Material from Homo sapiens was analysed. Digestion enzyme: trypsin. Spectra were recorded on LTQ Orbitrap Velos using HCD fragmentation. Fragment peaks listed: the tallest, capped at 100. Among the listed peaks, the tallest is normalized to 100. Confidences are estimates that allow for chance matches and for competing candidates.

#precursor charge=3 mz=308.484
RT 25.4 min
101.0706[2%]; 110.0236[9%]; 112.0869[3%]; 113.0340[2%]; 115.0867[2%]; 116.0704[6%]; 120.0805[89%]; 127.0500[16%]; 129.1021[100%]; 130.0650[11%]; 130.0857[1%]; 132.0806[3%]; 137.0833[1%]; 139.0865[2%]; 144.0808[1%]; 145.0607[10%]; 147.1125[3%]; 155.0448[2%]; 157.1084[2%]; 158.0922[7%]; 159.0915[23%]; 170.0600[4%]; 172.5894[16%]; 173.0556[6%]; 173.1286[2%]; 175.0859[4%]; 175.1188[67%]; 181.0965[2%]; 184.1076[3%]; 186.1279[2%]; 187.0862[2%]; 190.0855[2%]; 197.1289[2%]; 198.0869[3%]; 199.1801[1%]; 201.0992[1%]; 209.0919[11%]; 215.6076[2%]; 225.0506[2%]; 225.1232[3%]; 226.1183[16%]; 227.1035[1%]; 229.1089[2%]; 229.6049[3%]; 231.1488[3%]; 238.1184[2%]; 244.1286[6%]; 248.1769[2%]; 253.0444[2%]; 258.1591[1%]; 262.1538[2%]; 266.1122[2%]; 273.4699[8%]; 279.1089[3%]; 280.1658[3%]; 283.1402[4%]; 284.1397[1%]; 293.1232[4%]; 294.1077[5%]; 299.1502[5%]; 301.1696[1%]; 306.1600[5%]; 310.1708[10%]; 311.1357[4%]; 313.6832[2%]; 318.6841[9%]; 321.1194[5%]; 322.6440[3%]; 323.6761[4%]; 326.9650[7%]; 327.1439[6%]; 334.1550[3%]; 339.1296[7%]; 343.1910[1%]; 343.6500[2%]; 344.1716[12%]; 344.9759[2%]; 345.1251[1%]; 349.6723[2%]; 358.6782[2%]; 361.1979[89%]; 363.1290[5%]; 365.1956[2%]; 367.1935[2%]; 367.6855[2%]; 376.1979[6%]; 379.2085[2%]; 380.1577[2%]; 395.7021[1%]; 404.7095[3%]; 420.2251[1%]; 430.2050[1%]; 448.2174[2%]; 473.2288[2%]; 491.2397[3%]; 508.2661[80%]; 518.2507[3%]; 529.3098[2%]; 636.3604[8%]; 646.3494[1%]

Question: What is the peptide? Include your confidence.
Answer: DGDKFWR
P(correct): 99%

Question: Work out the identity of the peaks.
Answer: 175.1188 = y1; 361.1979 = y2; 508.2661 = y3; 636.3604 = y4; 318.6841 = y4^2; 376.1979 = y5^2; 404.7095 = y6^2; 173.0556 = b2; 157.1084 = y1-18; 158.0922 = y1-17; 344.1716 = y2-17; 172.5894 = y2-17^2; 491.2397 = y3-17; 310.1708 = y4-17^2; 367.1935 = y5-18^2; 367.6855 = y5-17^2; 395.7021 = y6-18^2; 155.0448 = b2-18; 145.0607 = a2; 244.1286 = int. DK; 306.1600 = int. FW-28; 334.1550 = int. FW; 448.2174 = int. GDKF; 112.0869 = immonium R-17; 120.0805 = immonium F; 159.0915 = immonium W

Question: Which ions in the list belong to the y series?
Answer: y1, y2, y3, y4, y5 and y6.

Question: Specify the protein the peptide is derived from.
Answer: U6 snRNA-associated Sm-like protein LSm4 (LSM4, Q9Y4Z0), residues 49 to 55.

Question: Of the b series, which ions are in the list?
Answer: b2.

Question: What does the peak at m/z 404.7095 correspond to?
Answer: The peak at m/z 404.7095 is assigned to y6^2, which represents the last 6 residues (GDKFWR), charge 2+.